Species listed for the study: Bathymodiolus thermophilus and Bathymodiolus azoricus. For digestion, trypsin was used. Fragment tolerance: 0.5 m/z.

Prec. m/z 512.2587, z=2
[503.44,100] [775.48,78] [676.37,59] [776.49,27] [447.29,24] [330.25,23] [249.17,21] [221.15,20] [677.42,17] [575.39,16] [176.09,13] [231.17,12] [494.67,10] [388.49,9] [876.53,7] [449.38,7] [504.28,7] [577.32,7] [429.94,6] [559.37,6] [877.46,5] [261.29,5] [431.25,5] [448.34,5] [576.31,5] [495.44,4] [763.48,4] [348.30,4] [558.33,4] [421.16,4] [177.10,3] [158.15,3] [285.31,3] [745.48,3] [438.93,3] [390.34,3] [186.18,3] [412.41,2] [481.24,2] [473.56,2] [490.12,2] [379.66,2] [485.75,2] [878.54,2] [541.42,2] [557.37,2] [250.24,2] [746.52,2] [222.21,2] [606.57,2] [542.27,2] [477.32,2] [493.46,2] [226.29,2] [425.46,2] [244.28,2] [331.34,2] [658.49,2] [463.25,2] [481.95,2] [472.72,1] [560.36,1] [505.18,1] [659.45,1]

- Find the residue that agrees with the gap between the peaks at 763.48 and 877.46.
  With a residue mass of 114.04, asparagine (N) matches the gap of 113.98.

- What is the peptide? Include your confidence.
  {"FTVTQGENK": "99%"}

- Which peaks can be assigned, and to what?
  a2: 221.15
b2-H2O: 231.17
b2: 249.17
y2: 261.29
b3-H2O: 330.25
b3: 348.30
y7++: 388.49
y3: 390.34
b4-H2O: 431.25
y8++: 438.93
y4: 447.29
y4 13C: 448.34
b4: 449.38
precursor-H2O++: 503.44
y5-H2O: 557.37
y5-NH3: 558.33
b5-H2O: 559.37
y5: 575.39
y5 13C: 576.31
b5: 577.32
y6: 676.37
y6 13C: 677.42
b7-H2O: 745.48
b7: 763.48
y7: 775.48
y7 13C: 776.49
y8: 876.53
b8: 877.46
b8 13C: 878.54

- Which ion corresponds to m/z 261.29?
  For m/z 261.29, the assignment is y2: the last 2 residues (NK), charge 1+.